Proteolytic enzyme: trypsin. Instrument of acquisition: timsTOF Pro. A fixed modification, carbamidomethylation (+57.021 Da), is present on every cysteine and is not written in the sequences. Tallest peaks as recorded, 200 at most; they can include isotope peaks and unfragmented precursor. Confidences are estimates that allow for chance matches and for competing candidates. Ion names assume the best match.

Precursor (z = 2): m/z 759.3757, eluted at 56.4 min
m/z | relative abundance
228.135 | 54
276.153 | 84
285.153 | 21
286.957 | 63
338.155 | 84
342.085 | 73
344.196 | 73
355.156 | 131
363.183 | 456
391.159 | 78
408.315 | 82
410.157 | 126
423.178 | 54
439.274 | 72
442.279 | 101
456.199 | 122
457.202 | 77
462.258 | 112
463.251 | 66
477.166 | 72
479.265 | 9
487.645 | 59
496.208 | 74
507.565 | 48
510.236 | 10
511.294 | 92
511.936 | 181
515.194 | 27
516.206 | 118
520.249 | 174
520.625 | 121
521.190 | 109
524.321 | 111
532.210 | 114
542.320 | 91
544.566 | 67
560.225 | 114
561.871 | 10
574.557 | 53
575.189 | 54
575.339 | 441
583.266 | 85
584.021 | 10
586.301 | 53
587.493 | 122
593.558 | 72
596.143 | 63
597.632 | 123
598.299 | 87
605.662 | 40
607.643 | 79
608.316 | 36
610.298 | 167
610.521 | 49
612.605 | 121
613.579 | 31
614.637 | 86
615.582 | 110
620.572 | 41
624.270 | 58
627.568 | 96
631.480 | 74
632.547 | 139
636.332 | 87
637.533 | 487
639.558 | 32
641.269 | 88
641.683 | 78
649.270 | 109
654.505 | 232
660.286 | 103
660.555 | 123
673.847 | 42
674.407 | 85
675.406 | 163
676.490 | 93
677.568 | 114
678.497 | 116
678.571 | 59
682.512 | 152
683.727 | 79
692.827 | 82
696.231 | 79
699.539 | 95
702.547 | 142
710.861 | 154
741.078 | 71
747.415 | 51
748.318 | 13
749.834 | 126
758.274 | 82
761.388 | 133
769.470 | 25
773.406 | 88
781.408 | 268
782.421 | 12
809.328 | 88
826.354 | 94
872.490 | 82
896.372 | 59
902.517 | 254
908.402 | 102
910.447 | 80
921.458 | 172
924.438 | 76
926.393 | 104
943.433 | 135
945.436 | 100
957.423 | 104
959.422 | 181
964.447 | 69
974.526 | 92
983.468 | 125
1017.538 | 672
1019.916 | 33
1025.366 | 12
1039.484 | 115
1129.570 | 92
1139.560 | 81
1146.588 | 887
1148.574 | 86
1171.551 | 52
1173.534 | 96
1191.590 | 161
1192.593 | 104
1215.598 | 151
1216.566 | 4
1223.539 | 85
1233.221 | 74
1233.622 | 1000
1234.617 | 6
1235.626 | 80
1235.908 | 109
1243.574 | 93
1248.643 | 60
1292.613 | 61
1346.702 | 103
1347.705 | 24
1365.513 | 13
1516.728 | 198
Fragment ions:
* 276.153 = y2 +EK
* 363.183 = y3 +S
* 462.258 = y4 +V
* 575.339 = y5 +L
* 674.407 = y6 +V
* 902.517 = y8 +DL
* 1017.538 = y9 +D
* 1146.588 = y10 +E
* 1233.622 = y11 +S
* 1346.702 = y12 +I
* 673.847 = y12^2+
* 285.153 = b3 +GNI
* 943.433 = b9
* 1129.570 = y10-NH3
* 1215.598 = y11-H2O
* 355.156 = b4-NH3
* 826.354 = b8-H2O
* 1039.484 = b10-NH3
* 1234.617 = y11 isotope
* 1347.705 = y12 isotope
Top candidate: GNISEDDLVLVSEK
Confidence in the match: almost certain, 99%
Mods: none; Calculated monoisotopic mass: 1516.7621 Da; Intensity explained: 31%; Neutral mass: 1516.737 Da